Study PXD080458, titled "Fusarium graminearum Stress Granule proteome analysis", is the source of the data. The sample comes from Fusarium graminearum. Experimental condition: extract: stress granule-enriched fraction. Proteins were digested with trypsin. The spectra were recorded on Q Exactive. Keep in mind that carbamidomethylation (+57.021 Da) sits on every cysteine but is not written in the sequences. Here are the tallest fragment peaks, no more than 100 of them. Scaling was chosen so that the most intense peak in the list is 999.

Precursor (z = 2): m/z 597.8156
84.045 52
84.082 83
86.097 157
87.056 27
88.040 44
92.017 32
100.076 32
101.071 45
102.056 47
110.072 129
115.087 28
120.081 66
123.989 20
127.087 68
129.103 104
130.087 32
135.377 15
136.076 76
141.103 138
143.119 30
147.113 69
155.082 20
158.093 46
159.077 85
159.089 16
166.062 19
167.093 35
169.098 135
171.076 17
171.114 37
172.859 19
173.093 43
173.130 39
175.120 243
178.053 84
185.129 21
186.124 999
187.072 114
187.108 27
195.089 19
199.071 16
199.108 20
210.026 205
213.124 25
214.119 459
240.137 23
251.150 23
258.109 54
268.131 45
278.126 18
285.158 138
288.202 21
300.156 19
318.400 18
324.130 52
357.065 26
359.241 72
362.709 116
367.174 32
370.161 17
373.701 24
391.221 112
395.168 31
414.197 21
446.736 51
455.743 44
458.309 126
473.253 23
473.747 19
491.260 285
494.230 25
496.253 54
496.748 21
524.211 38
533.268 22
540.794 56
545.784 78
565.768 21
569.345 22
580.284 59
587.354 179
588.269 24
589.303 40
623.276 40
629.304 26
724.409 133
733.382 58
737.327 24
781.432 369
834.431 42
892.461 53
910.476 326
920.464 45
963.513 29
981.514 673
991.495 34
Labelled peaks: 84.05 [Imm-E-H2O], 86.10 [Imm-L/I], 87.06 [a1], 102.06 [Imm-E], 110.07 [Imm-H], 143.12 [int VA-CO], 158.09 [y1-NH3], 159.08 [int EG-CO], 167.09 [int GH-CO], 171.11 [int VA], 175.12 [y1], 185.13 [int AL], 186.12 [a2], 187.07 [int EG], 195.09 [int GH], 214.12 [b2], 258.11 [int AEG], 268.13 [b3-NH3], 285.16 [b3], 288.20 [y2], 300.16 [int VAE], 324.13 [int EGH], 359.24 [y3], 362.71 [y6^2+], 391.22 [y7^2+], 395.17 [int AEGH], 414.20 [b4], 446.74 [y8-H2O^2+], 455.74 [y8^2+], 458.31 [y4], 491.26 [y9^2+], 540.79 [y10^2+], 569.35 [y5-H2O], 587.35 [y5], 589.30 [precursor-NH3^2+], 724.41 [y6], 737.33 [b7], 781.43 [y7], 892.46 [y8-H2O], 910.48 [y8], 981.51 [y9]
Suggested sequence: NVAEGHEVALR
Chance of being right: 0.99
Modified residues: none | Formula: C50H83N17O17 | Calculated mass: 1193.6153 Da | Precursor error: +1.1 ppm | Matched intensity: 70% | Cleavages seen: 10 of 10 | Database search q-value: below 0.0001 | Measured neutral mass: 1193.617 Da | Stretches of unproven order: none